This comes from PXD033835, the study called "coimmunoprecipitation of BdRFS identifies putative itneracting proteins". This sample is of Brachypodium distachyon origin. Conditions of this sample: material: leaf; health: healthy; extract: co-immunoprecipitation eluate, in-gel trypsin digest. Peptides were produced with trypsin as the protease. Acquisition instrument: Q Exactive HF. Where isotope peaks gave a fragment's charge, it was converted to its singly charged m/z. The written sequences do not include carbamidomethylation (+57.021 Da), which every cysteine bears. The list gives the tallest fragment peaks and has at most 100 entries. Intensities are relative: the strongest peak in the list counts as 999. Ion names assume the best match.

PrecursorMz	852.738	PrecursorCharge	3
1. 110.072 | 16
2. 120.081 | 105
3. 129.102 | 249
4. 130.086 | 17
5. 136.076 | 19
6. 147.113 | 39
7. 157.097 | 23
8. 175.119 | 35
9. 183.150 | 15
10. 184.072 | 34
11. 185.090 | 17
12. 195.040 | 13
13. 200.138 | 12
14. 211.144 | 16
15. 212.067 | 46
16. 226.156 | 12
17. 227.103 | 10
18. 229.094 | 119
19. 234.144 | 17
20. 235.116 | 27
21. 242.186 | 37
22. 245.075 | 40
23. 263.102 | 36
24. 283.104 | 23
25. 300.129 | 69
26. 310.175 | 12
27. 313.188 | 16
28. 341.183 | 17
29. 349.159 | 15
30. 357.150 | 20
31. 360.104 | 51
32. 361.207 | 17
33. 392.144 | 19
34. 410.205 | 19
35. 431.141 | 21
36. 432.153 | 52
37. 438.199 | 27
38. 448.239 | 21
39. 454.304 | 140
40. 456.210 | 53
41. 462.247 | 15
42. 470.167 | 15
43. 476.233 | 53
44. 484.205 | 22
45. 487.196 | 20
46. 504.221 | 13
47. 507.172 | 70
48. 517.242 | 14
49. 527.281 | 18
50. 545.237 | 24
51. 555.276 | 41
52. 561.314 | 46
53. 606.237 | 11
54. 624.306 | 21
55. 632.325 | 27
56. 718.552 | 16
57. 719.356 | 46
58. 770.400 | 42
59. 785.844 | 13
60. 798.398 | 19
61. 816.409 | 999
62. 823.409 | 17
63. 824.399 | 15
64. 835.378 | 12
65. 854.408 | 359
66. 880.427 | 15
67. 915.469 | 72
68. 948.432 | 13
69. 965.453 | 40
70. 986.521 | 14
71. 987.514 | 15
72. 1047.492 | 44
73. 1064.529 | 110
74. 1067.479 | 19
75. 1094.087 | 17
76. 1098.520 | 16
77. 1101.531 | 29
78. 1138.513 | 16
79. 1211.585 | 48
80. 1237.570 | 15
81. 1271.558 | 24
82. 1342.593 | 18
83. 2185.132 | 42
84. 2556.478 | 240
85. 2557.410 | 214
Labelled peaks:
y1 147.113
y3 361.207
y4 476.233
y6 632.325
y7 719.356
y8 816.409
y9 915.469
y10 986.521
y11 1101.531
b2 229.094
b3 300.129
b4 357.150
b5 504.221
b9 965.453
b10 1064.529
b11 1211.585
b14^2 785.844
b21^2 1098.520
y1-18 129.102
y1-17 130.086
y8-18 798.398
b2-17 212.067
b3-17 283.104
b5-17 487.196
b9-17 948.432
b10-17 1047.492
GV internal 157.097
PS internal 185.090
DE internal 245.075
FD internal 263.102
VPSG internal 341.183
PHN internal 349.159
DED internal 360.104
FDE internal 392.144
DEDA internal 431.141
PSGVD internal 456.210
PHNI internal 462.247
FDED internal 507.172
PSGVDV internal 555.276
PHNIV internal 561.314
immonium H 110.072
immonium F 120.081
Rank 1: NNAGFPHNIVFDEDAVPSGVDVS[+27.9949]K (0.65)
Observed mass: 2555.192 Da